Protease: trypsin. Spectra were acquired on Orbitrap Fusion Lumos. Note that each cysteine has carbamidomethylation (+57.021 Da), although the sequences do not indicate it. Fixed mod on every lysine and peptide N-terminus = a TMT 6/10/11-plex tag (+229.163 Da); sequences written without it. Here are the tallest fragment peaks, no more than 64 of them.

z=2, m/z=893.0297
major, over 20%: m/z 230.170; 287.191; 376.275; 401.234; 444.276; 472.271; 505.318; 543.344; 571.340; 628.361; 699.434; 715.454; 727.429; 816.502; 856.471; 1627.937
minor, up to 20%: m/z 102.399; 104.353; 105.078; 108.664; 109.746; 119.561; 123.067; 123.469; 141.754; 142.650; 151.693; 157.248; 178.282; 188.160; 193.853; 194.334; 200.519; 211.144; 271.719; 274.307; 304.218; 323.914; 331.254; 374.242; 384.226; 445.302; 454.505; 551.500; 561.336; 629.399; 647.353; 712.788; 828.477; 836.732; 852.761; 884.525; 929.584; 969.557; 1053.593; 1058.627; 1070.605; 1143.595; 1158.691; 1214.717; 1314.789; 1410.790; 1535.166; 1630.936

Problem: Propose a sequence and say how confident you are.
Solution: GNAVGVELTPLEK [confident]

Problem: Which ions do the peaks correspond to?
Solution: 230.170 cleaved tag, 715.454 y4, 472.271 b3, 376.275 y1, 628.361 b5, 444.276 a3, 401.234 b2, 571.340 b4, 856.471 b7, 543.344 a4, 505.318 y2, 727.429 b6, 816.502 y5, 699.434 a6, 287.191 b1, 1070.605 b9, 969.557 b8, 1214.717 y9, 1058.627 y7, 828.477 a7, 929.584 y6, 211.144 internal PL

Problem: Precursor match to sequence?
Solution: The calculated value is m/z 893.0297, and the resulting error is -0.1 ppm.

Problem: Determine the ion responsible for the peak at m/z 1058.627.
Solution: At m/z 1058.627: y7, corresponding to the last 7 residues (ELTPLEK), charge 1+.